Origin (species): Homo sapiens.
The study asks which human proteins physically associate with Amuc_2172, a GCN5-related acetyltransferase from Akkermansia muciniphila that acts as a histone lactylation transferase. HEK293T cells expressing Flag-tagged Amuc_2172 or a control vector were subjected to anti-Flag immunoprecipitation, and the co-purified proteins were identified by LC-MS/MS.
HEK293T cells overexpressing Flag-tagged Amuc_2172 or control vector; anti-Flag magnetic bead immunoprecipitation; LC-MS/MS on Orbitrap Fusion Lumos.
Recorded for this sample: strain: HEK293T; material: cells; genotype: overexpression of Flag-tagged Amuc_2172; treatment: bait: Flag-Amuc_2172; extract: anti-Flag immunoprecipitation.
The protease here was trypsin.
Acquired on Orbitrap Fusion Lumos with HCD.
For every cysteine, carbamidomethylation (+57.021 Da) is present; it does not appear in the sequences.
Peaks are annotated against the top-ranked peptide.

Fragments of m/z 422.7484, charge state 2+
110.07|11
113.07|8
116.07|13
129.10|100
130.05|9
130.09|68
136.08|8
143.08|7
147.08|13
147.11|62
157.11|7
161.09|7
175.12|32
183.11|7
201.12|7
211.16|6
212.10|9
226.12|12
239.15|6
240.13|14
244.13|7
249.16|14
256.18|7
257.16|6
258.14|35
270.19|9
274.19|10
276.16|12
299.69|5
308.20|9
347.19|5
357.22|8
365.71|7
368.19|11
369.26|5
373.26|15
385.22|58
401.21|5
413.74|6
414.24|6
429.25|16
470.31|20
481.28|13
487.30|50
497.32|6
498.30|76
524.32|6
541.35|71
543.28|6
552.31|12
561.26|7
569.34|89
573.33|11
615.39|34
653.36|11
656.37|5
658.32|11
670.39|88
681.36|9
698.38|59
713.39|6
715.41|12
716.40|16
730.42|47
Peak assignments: 147.11 y1 +K | 276.16 y2 +E | 347.19 y3 +A | 716.40 y6 +QQI | 257.16 b2 +KQ | 385.22 b3 +Q | 498.30 b4 +I | 569.34 b5 +A | 698.38 b6 +E | 129.10 y1-H2O | 130.09 y1-NH3 | 258.14 y2-H2O | 239.15 b2-H2O | 240.13 b2-NH3 | 368.19 b3-NH3 | 481.28 b4-NH3 | 552.31 b5-NH3 | 681.36 b6-NH3 | 357.22 a3 | 470.31 a4 | 541.35 a5 | 670.39 a6 | 413.74 p-H2O++ | 414.24 p-NH3++
Peptide matches:
#1 KQQIAEK [0.80]
#2 LREVAEK [0.15]